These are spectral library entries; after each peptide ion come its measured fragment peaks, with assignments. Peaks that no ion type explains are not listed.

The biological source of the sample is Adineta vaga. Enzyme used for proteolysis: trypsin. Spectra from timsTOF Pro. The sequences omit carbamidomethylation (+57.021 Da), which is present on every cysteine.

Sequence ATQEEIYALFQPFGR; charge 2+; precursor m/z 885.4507
{258.110, 4} "internal QE"
{283.141, 16} "b3-H2O"
{387.150, 8} "internal QEE"
{413.168, 8} "b4-NH3"
{430.192, 15} "b4"
{476.263, 85} "y4"
{488.201, 8} "internal TQEE"
{520.256, 3} "internal FQPF"
{531.243, 10} "a5"
{541.225, 13} "b5-H2O"
{542.207, 4} "b5-NH3"
{559.238, 57} "b5"
{587.302, 6} "y5-NH3"
{604.320, 57} "y5"
{644.322, 6} "a6"
{654.306, 24} "b6-H2O"
{672.321, 31} "b6"
{751.388, 83} "y6"
{817.371, 14} "b7-H2O"
{835.383, 34} "b7"
{864.477, 65} "y7"
{906.422, 36} "b8"
{935.509, 71} "y8"
{1001.495, 11} "b9-H2O"
{1019.504, 26} "b9"
{1098.573, 100} "y9"
{1148.559, 3} "b10-H2O"
{1166.575, 9} "b10"
{1211.663, 27} "y10"
{1340.704, 17} "y11"
{1469.735, 18} "y12"
{1579.797, 14} "y13-H2O"
{1597.804, 17} "y13"
Probability correct: 0.99